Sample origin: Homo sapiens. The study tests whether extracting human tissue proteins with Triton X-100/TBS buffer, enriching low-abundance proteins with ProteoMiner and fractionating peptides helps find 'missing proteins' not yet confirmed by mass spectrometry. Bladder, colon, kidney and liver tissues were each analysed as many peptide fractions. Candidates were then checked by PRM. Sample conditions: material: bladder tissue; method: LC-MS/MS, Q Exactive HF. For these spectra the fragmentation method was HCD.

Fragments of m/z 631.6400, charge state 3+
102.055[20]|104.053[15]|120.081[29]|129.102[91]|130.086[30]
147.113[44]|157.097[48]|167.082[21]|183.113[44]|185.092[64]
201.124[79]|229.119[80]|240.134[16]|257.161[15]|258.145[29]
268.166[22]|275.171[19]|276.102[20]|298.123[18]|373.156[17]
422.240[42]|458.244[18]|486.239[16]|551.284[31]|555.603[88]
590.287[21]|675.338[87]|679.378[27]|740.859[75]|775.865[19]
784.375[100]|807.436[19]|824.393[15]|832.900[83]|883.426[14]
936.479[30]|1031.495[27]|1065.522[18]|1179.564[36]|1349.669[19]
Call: IDPSMGLNEEQKEFQK
Est. probability: 0.99
Elemental formula: C81H129N21O29S
Calculated monoisotopic mass: 1891.8986 Da
Backbone bonds with an ion: 13 of 15
Protein match: Isobutyryl-CoA dehydrogenase, mitochondrial (ACAD8, Q9UKU7)
Position in protein: 35-50
Residues whose order the peaks leave open: I1-D2, G6-L7
Peak annotations:
102.055 → immonium E
104.053 → immonium M
120.081 → immonium F
129.102 → y(1)-H2O+
130.086 → y(1)-NH3+
147.113 → y(1)+
157.097 → PS-CO internal
167.082 → PS-H2O internal
185.092 → PS internal
201.124 → a(2)+
229.119 → b(2)+
257.161 → y(2)-H2O+
258.145 → y(2)-NH3+
275.171 → y(2)+
276.102 → SMG internal
373.156 → PSMG internal
422.240 → y(3)+
486.239 → PSMGL internal
551.284 → y(4)+
555.603 → y(14)+++
590.287 → y(9)++
675.338 → y(11)++
679.378 → y(5)+
740.859 → y(12)++
775.865 → y(13)-NH3++
784.375 → y(13)++
807.436 → y(6)+
824.393 → y(14)-NH3++
832.900 → y(14)++
936.479 → y(7)+
1065.522 → y(8)+
1179.564 → y(9)+
1349.669 → y(11)+